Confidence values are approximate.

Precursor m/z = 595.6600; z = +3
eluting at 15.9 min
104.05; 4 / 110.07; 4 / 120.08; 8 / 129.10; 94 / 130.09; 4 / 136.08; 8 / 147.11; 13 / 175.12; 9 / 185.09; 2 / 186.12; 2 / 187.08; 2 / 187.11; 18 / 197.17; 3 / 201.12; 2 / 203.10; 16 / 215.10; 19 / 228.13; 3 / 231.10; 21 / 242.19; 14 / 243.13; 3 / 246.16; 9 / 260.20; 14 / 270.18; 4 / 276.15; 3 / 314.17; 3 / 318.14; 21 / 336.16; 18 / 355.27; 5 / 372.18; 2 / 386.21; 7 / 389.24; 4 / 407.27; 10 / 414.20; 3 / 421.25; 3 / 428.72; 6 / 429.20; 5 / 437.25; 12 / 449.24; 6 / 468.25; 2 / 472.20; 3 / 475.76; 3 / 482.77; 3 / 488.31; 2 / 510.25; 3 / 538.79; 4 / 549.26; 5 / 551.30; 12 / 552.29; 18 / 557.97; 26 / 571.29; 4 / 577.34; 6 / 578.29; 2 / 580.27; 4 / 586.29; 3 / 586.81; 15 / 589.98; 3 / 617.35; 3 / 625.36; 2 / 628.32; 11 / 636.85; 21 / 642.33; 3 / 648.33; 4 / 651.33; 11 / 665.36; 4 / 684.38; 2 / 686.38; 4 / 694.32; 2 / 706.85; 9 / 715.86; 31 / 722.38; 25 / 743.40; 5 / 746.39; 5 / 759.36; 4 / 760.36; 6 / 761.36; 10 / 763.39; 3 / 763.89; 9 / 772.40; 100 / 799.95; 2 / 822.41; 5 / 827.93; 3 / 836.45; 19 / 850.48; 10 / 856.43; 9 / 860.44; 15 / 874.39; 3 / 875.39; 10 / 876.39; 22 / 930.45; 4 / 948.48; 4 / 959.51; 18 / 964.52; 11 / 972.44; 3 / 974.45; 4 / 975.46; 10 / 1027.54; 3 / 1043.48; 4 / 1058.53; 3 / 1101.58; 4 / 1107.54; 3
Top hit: IKIEEAHNKGIDYVR [high, 99%]
Mods: none
Chemical formula: C79H129N23O24
Precursor mass error: +0.0 ppm
Intensity explained: 39%
Bond coverage: 13 of 14
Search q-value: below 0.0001
Protein match: Uncharacterized protein (Celly_2654, F0R9X6)
Position in protein: 197-211
Species: Cellulophaga lytica
Neutral mass: 1783.958 Da
Residues whose order the peaks leave open: Y13-V14
Peak identities: y13(2+) 772.40, y12(2+) 715.86, y14(3+) 557.97, y6 722.38, y14(2+) 836.45, y10(2+) 586.81, b2 242.19, y3 437.25, y9(2+) 551.30, y8 964.52, y11(2+) 651.33, y7 850.48, y12-H2O(2+) 706.85, y13-NH3(2+) 763.89, y1 175.12, imm. Y 136.08, b3 355.27, y9 1101.58, imm. H 110.07, y5-NH3 648.33, y5 665.36, b11(2+) 617.35, precursor-NH3(3+) 589.98, y13-H2O(2+) 763.39, y11-H2O(2+) 642.33, y8(2+) 482.77, y14-NH3(2+) 827.93, b8(2+) 468.25, int. IEE 372.18
Further peaks fit a co-eluting peptide: TEVNEEVIEK [z=2] - y1 147.11, b2 231.10, y2 276.15, y3 389.24, y4 488.31, y6 746.39, y7 860.44, y8 959.51

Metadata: Species in the dataset: Cellulophaga lytica and Pseudosulfitobacter pseudonitzschiae. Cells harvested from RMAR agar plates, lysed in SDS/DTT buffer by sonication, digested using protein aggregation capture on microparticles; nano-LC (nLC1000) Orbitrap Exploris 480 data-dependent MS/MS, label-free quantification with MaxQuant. The digesting enzyme was trypsin. Peptides were fragmented with HCD and the spectra were recorded on Orbitrap Exploris 480.